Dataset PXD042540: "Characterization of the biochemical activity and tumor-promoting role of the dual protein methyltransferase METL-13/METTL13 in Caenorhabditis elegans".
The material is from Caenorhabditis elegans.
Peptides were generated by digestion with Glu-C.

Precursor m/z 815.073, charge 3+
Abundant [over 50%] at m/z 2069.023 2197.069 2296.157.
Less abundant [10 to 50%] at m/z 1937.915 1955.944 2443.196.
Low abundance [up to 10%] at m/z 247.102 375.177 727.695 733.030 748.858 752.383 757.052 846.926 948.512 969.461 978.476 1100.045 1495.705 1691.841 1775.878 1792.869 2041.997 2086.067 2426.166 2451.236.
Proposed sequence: RHQITDTTNGHYAPVTYIQVE
Confidence: 90%
Could also be: none close
Elemental formula: C107H163N31O35 | Calculated monoisotopic mass: 2442.1928 Da | Intensity explained: 93% | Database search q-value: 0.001 | Protein match: Glutamyl endopeptidase (sspA, P0C1U8) | Location: 76-96 | Species: Staphylococcus aureus | Cleavage: one end was not made by the enzyme
Fragment annotation: b20 at 2296.157, b19 at 2197.069, b18 at 2069.023, prec at 2443.196, b17 at 1955.944, b17-H2O at 1937.915, b16 at 1792.869, b15 at 1691.841, b13 at 1495.705, b17(2+) at 978.476, y8 at 948.512, y6 at 752.383, y15(2+) at 846.926, b16-NH3 at 1775.878, b17-H2O(2+) at 969.461